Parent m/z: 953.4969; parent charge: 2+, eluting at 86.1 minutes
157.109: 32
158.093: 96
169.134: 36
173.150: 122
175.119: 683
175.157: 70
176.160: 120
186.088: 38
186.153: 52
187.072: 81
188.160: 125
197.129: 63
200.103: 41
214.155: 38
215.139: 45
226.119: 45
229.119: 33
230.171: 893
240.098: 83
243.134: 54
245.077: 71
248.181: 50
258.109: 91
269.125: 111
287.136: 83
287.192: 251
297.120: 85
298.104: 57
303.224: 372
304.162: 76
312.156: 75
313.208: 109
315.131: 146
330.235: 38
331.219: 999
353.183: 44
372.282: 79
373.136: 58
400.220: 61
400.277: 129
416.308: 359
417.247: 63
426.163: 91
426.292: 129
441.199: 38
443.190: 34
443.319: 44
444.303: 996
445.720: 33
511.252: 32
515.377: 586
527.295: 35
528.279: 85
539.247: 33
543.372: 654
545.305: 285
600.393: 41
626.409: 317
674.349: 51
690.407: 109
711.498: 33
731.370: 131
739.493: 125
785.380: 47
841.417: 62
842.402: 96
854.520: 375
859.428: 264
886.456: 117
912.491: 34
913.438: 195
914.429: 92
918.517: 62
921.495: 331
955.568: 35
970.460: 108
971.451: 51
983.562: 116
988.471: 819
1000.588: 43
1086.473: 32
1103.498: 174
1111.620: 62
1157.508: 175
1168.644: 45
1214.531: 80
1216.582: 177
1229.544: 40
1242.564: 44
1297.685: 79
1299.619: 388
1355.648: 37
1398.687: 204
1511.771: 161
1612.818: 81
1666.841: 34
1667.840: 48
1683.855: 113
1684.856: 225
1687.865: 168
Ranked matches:
1) [+229.1629]-TLVM[+15.9949]LDEQGEQLER - 0.99
Modified residues: a TMT 6/10/11-plex tag on the N-terminus and oxidation on M4
Intensity explained: 76%
Taxon: Mus musculus
Measured neutral mass: 1904.979 Da
Fragment matches:
175.119 → y1
304.162 → y2
417.247 → y3
545.305 → y4
674.349 → y5
731.370 → y6
859.428 → y7
988.471 → y8
1103.498 → y9
1216.582 → y10
331.219 → b1
444.303 → b2
543.372 → b3
690.407 → b4
918.517 → b6
157.109 → y1-H2O
158.093 → y1-NH3
287.136 → y2-NH3
400.220 → y3-NH3
527.295 → y4-H2O
528.279 → y4-NH3
841.417 → y7-H2O
842.402 → y7-NH3
970.460 → y8-H2O
971.451 → y8-NH3
1086.473 → y9-NH3
1299.619 → y11-CH4SO
1398.687 → y12-CH4SO
1511.771 → y13-CH4SO
426.292 → b2-H2O
626.409 → b4-CH4SO
739.493 → b5-CH4SO
854.520 → b6-CH4SO
983.562 → b7-CH4SO
1111.620 → b8-CH4SO
1168.644 → b9-CH4SO
1297.685 → b10-CH4SO
303.224 → a1
416.308 → a2
515.377 → a3
921.495 → parent-CH4SO^2
186.088 → QG internal
187.072 → GE internal
215.139 → LE-CO internal
229.119 → LD internal
240.098 → EQ-H2O internal
243.134 → LE internal
245.077 → DE internal
258.109 → EQ internal
297.120 → EQG-H2O internal
315.131 → EQG internal
373.136 → DEQ internal
443.190 → QGEQ internal
230.171 → intact tag

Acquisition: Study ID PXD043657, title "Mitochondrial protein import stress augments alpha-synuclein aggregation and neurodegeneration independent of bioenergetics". Sample from Mus musculus. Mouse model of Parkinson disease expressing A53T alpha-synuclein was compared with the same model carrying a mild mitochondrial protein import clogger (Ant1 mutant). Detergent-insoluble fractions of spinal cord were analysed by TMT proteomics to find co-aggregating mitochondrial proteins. Sample details: material: spinal cord, Triton X-100 insoluble fraction; extract: 0.5% Triton X-100 insoluble fraction. Protease for the digest: trypsin. Note that the instrument was Orbitrap Fusion Lumos.